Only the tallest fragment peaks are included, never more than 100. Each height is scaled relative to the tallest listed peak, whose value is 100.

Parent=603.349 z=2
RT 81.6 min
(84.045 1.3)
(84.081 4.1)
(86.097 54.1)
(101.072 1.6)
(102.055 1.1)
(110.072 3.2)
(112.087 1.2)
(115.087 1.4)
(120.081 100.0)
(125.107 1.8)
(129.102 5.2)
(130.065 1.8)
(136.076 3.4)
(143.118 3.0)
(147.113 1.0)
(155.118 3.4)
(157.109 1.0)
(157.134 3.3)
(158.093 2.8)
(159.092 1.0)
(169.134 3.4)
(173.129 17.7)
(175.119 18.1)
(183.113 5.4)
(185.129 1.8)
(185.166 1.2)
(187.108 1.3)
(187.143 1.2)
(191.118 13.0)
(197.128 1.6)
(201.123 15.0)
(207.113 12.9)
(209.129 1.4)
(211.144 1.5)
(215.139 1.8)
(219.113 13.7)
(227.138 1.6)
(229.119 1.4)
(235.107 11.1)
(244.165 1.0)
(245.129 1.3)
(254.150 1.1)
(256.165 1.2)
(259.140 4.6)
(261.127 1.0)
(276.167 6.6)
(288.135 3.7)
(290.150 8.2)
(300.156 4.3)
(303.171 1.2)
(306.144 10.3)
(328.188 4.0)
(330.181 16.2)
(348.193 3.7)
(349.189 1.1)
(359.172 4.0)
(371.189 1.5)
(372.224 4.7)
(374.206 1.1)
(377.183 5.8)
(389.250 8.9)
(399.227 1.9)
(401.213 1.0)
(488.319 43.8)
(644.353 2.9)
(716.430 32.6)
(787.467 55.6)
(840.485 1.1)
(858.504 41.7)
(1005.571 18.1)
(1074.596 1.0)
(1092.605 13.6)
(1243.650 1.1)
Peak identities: {"immonium F": 120.081, "y7": 787.467, "immonium L/I": 86.097, "y4": 488.319, "y8": 858.504, "y6": 716.430, "y1": 175.119, "y9": 1005.571, "a2": 173.129, "b3-H2O": 330.181, "b2": 201.123, "internal FA": 219.113, "y10": 1092.605, "internal FA-CO": 191.118, "internal SF-CO": 207.113, "internal SF": 235.107, "internal SFA": 306.144, "y3": 389.250, "internal FAA": 290.150, "y2": 276.167, "internal SFAA": 377.183, "b2-H2O": 183.113, "y3-NH3": 372.224, "y2-NH3": 259.140, "internal ALD": 300.156, "internal LDV": 328.188, "internal SFA-H2O": 288.135, "b3": 348.193, "internal AL-CO": 157.134, "y1-NH3": 158.093, "internal ALDV": 399.227, "internal LT": 215.139, "internal AL": 185.129, "internal LT-H2O": 197.128, "internal LD": 229.119, "internal LT-CO": 187.143, "internal AAL": 256.165, "immonium R-NH3": 112.087, "y1-H2O": 157.109, "y10-H2O": 1074.596}
Best match: LSFAALDVLTR
P(correct): 0.99
PTMs: none
Elemental formula: C55H92N14O16
Order not shown by the fragments: L6-D7

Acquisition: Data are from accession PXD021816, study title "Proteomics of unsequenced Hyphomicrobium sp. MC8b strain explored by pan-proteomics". Sampled organism(s): Hyphomicrobium sp. MC8b. Experimental condition: strain: MC8b; material: cells; medium: mineral minimal medium; time: exponential phase; genome: PRJEB40967. Protein digestion was performed with trypsin. The measurements were made on Q Exactive HF.